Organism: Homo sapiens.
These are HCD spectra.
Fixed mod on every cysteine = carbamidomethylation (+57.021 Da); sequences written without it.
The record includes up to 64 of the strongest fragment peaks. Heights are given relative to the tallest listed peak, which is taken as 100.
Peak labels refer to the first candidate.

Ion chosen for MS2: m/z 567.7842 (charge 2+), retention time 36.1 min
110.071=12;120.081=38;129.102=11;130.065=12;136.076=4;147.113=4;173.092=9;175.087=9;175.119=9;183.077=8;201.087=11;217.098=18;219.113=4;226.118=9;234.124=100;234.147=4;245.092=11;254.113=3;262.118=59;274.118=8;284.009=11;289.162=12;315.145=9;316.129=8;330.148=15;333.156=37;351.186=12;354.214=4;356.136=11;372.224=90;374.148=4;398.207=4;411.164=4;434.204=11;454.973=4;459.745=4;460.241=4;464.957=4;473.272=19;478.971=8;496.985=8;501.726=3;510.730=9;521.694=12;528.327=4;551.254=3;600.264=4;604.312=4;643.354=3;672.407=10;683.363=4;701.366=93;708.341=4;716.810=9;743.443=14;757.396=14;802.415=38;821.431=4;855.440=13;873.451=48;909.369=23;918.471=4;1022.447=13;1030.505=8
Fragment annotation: {"y1": 147.113, "y4": 372.224, "y5": 473.272, "y6": 604.312, "y7": 701.366, "y7^2": 351.186, "y8": 802.415, "y9": 873.451, "b2": 262.118, "b3": 333.156, "b4": 434.204, "y1-18": 129.102, "y4-18": 354.214, "y9-18": 855.440, "b2-17": 245.092, "b3-18": 315.145, "b3-17": 316.129, "a2": 234.124, "internal AT": 173.092, "internal FA": 219.113, "internal PGA": 226.118, "internal TPM": 330.148, "imm(F)": 120.081}
Best match: NFATPMTPGAK
Confidence: 99%
Next best: none in contention
Modified residues: none; Elemental formula: C50H79N13O15S; Monoisotopic mass: 1133.5539 Da; Precursor mass error: -0.1 ppm; Intensity explained: 67%; Backbone bonds with an ion: 7 of 10; From protein: Protein transport protein Sec31A (SEC31A, O94979); Protein positions: 154-164; Species: Homo sapiens; Observed mass: 1133.554 Da